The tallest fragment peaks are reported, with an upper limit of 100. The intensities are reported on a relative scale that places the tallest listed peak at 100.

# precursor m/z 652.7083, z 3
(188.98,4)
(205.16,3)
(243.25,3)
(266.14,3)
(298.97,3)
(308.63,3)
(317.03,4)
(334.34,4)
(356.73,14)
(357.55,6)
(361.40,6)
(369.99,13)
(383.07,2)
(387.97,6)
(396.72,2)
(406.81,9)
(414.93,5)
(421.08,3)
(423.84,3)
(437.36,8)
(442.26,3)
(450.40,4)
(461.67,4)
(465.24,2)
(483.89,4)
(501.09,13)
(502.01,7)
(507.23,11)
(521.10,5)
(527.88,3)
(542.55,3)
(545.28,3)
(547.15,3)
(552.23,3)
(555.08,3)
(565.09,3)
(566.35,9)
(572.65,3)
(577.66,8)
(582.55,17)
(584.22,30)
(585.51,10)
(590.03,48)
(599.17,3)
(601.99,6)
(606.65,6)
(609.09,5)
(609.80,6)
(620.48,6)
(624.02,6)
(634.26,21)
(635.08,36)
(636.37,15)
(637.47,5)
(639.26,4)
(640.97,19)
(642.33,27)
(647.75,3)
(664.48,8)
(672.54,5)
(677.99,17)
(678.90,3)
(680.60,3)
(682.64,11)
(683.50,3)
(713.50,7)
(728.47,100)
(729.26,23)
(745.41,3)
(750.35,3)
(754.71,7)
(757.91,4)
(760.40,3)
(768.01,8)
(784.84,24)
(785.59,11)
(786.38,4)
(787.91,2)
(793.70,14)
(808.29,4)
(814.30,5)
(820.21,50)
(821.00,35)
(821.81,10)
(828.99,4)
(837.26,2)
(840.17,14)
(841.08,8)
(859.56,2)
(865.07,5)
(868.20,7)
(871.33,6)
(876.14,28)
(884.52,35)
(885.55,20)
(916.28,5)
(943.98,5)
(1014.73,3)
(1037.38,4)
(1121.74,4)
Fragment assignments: y6 at 713.50, y7++ at 406.81, y11++ at 642.33, y12++ at 677.99, y13++ at 728.47, y14++ at 784.84, y15++ at 820.21, y16++ at 884.52, y16+++ at 590.03, b2 at 188.98, b3 at 317.03, b5 at 501.09, b10-H2O++ at 507.23, b6-H2O or y16-H2O+++ at 584.22
Proposed sequence: STQAITALMNIVPEIAKR [99%]
Molecular formula: C85H150N24O26S; Theoretical neutral mass: 1955.0874 Da; Matched intensity: 38%; Backbone bonds with an ion: 8 of 17; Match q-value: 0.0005; Order not shown by the fragments: S1-T2, L8-I11, P13-R18

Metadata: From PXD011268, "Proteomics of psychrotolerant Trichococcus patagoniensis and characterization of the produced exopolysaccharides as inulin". Organism: Trichococcus patagoniensis. Sample details: strain: DSM 18806T; material: cells; treatment: growth at 30 °C; extract: French press lysate, in-gel tryptic digest; fraction: gel slice a. Protease for the digest: trypsin. Instrument and fragmentation method: LTQ Orbitrap, CID. The fragment scans are low resolution (about ±0.5 m/z).